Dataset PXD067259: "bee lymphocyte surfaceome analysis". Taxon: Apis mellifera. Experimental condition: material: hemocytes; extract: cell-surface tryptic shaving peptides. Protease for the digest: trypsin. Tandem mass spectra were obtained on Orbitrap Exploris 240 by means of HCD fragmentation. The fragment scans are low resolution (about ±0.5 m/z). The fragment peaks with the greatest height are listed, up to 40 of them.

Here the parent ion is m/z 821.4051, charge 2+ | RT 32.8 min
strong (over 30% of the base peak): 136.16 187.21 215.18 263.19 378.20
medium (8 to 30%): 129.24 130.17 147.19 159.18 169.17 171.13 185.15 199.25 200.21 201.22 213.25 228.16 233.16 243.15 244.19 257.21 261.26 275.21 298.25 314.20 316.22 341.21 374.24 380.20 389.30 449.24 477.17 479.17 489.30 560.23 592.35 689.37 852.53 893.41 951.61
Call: TIM[+15.9949]DDVVYSIDVQK
ID confidence: 0.99
Other possibilities: nothing close
Modifications: oxidation on M3
Molecular formula: C71H116N16O26S
Bonds covered: 10 of 13
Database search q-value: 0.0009
Source protein: Dolichyl-diphosphooligosaccharide--protein glycosyltransferase 48 kDa subunit (552051, A0A7M7IM62)
Protein's organism: Apis mellifera
Neutral mass: 1640.796 Da
Termini: one end was not made by the enzyme
Residues whose order the peaks leave open: T1-I2, M3-D4, S9-I10
Ions assigned: 147.19 y1; 275.21 y2; 374.24 y3; 489.30 y4; 689.37 y6; 852.53 y7; 951.61 y8; 215.18 b2; 477.17 b4; 592.35 b5; 130.17 y1-NH3; 257.21 y2-H2O; 187.21 a2; 449.24 a4; 136.16 Y immonium